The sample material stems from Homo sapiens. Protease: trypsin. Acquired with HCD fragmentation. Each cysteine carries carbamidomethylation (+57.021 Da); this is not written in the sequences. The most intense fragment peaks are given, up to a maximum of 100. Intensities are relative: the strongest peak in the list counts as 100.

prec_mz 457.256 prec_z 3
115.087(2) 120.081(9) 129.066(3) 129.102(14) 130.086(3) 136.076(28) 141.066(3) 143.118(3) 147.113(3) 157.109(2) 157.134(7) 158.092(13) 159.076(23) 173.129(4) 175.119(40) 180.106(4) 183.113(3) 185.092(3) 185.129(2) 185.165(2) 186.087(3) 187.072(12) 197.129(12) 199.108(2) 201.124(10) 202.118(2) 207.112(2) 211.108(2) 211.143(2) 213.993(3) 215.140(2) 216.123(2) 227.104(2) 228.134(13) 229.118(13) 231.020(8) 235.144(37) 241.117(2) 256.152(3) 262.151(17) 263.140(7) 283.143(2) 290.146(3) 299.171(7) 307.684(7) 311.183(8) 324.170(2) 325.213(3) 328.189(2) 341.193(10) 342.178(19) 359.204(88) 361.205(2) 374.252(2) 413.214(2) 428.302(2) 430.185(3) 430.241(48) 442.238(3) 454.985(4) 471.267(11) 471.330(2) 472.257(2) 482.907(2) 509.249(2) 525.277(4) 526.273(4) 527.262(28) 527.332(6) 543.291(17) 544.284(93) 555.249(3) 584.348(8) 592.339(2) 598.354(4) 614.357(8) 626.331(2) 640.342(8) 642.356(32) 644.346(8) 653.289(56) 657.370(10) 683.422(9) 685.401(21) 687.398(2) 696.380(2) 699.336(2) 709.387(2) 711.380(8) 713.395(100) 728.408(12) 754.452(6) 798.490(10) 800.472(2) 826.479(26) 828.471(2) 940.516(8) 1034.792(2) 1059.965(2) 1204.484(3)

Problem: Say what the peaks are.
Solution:
  157.11 y1-H2O
  157.13 int AL-CO
  158.09 y1-NH3
  159.08 a2
  173.13 int TV-CO
  175.12 y1
  180.11 y3++
  183.11 int TV-H2O
  185.09 int PS
  185.13 int AL
  186.09 int NA
  187.07 b2
  201.12 int TV
  207.11 y4-NH3++
  228.13 int LN
  262.15 y2
  263.14 b5-H2O++
  299.17 int ALN
  341.19 y3-H2O
  342.18 y3-NH3
  359.20 y3
  413.21 y4-NH3
  430.24 y4
  442.24 b4
  525.28 b5-H2O
  526.27 y5-H2O
  527.26 y5-NH3
  543.29 b5
  544.28 y5
  640.34 y6-NH3
  642.36 b6
  657.37 y6
  685.40 a7
  711.38 y7-NH3
  713.40 b7
  728.41 y7
  826.48 b8
  940.52 b9

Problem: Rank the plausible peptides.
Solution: {"DAVRTVALNAPSR": 0.99}

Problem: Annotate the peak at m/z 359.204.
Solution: Identity of m/z 359.204: y3 - the last 3 residues (PSR), charge 1+.

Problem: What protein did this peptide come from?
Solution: Uncharacterized protein C12orf50 (C12orf50, Q8NA57), residues 340 to 352.

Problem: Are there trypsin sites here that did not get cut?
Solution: 1 left uncut: after R4.